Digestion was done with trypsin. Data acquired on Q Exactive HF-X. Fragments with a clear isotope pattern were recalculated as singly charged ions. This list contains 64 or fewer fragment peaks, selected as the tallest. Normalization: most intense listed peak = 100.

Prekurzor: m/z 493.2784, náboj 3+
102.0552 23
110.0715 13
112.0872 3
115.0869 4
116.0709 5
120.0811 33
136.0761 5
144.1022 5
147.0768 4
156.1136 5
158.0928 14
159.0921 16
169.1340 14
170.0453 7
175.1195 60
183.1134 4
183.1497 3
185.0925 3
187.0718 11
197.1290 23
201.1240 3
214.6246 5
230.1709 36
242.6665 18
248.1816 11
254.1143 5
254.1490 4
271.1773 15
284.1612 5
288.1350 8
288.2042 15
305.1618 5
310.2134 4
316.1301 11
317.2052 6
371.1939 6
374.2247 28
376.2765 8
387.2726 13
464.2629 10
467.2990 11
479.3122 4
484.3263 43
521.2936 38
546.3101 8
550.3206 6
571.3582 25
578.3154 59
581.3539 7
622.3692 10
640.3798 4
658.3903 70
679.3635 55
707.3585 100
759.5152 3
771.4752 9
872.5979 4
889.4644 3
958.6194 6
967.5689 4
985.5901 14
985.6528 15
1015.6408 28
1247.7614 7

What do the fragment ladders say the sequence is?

Precursor (3+) at m/z 493.2784: neutral mass 1476.813 Da.

Reading the y ions from the C-terminus, with water plus a proton (19.018) as the start:
y1 175.1195: +156.1017 = R
y2 288.2042: +113.0847 = L/I
y3 387.2726: +99.0684 = V
y4 484.3263: +97.0537 = P
y5 571.3582: +87.0319 = S
y6 658.3903: +87.0321 = S
y7 771.4752: +113.0849 = L/I
The gap from the last y ion to the whole peptide (MH+) is 706.35, which corresponds to an open gap

In the b series, reading runs from the N-terminus and begins at a proton (1.007):
b1 317.2052: +316.1979 = S with the terminal +229.16
b2 374.2247: +57.0195 = G
b3 521.2936: +147.0689 = F
b4 578.3154: +57.0218 = G
b5 707.3585: +129.0431 = E

The assignment is [TMT6plex]-SGFGEISSPVIR, and calculation gives its mass as 1476.814 Da. Caveat: nothing in these steps tells L from I.

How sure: 99%
Peak labels:
- 102.0552: imm. E
- 112.0872: imm. R-17
- 120.0811: imm. F
- 158.0928: y1-17
- 169.1340: PV-28 internal
- 175.1195: y1
- 183.1134: IS-18 internal
- 185.0925: SP internal
- 187.0718: GE internal
- 197.1290: PV internal
- 201.1240: IS internal
- 230.1709: tag ion
- 242.6665: y4^2+
- 271.1773: y2-17
- 284.1612: SPV internal
- 288.2042: y2
- 310.2134: PVI internal
- 317.2052: b1
- 371.1939: SSPV internal
- 374.2247: b2
- 387.2726: y3
- 467.2990: y4-17
- 484.3263: y4
- 521.2936: b3
- 550.3206: a4
- 571.3582: y5
- 578.3154: b4
- 640.3798: y6-18
- 658.3903: y6
- 679.3635: a5
- 707.3585: b5
- 771.4752: y7
- 889.4644: b7-18